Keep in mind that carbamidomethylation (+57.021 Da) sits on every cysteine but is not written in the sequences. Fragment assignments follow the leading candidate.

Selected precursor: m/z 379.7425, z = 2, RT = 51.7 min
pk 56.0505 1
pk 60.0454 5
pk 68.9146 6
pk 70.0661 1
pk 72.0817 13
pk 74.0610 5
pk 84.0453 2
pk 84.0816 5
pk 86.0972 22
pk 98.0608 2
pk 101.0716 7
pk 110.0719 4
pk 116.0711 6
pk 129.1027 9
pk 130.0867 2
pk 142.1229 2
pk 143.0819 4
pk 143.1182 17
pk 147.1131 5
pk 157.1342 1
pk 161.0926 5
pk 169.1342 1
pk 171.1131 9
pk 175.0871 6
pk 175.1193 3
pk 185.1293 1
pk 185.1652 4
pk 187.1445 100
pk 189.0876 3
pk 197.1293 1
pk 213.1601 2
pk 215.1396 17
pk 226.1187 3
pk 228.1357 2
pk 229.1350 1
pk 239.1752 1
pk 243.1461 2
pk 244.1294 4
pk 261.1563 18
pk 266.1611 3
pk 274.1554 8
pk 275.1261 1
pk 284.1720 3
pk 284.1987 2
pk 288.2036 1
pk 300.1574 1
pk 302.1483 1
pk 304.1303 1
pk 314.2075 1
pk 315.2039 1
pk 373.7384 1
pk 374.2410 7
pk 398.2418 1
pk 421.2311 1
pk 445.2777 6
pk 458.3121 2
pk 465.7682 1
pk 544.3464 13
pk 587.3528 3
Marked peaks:
* 147.1131 = y1
* 261.1563 = y2
* 374.2410 = y3
* 445.2777 = y4
* 544.3464 = y5
* 215.1396 = b2
* 314.2075 = b3
* 129.1027 = y1-H2O
* 130.0867 = y1-NH3
* 243.1461 = y2-H2O
* 244.1294 = y2-NH3
* 197.1293 = b2-H2O
* 74.0610 = a1
* 187.1445 = a2
* 143.1182 = int VA-CO
* 157.1342 = int AI-CO
* 171.1131 = int VA
* 185.1293 = int AI
* 185.1652 = int IV-CO
* 213.1601 = int IV
* 228.1357 = int IN
* 284.1987 = int IVA
* 398.2418 = int VAIN
* 72.0817 = immonium V
* 84.0816 = immonium K-NH3
* 86.0972 = immonium L/I
Suggested sequence: TIVAINK (prob. 0.99)
Elemental formula: C34H63N9O10; Theoretical neutral mass: 757.4698 Da; Share of listed intensity explained: 74%; Bond coverage: 5 of 6; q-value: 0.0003; Source protein: Electron transfer flavoprotein subunit alpha, mitochondrial (Etfa, Q99LC5); Neutral mass: 757.470 Da; Order taken from the database: T1-I2

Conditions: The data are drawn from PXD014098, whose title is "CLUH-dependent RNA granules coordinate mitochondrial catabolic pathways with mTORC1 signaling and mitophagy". Origin (species): Mus musculus. Sample details: material: primary hepatocytes; genotype: liver-specific Cluh knockout. The protease used was trypsin. The fragmentation method was HCD, and the measurements were made on Q Exactive.